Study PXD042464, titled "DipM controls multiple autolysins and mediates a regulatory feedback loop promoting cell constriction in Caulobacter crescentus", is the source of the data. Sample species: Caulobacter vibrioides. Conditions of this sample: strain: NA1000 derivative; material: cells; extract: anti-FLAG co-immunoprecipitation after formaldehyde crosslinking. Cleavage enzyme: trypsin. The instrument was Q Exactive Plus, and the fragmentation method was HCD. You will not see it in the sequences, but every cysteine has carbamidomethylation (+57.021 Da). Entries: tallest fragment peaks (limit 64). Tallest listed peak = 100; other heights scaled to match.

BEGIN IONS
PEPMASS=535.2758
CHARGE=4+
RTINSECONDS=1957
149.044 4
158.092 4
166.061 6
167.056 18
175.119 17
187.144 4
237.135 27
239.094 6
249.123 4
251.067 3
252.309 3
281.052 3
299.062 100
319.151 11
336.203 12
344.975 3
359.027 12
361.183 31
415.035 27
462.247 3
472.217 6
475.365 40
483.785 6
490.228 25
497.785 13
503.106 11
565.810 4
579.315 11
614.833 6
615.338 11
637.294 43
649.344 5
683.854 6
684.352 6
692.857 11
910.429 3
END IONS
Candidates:
- VHVLTHGLHYASSVFEGER	99%
Theoretical neutral mass: 2137.0705 Da
Mass error: +1.7 ppm
Matched intensity: 45%
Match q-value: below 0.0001
Measured neutral mass: 2137.074 Da
Labelled peaks:
- 637.294: y_5
- 361.183: y_3
- 237.135: b_2
- 490.228: y_4
- 175.119: y_1
- 497.785: b_9^2+
- 336.203: b_3
- 692.857: b_13-H2O^2+
- 579.315: b_10^2+
- 319.151: y_5^2+
- 472.217: y_4-H2O
- 614.833: b_11^2+
- 649.344: b_12-H2O^2+
- 158.092: y_1-NH3
- 910.429: y_8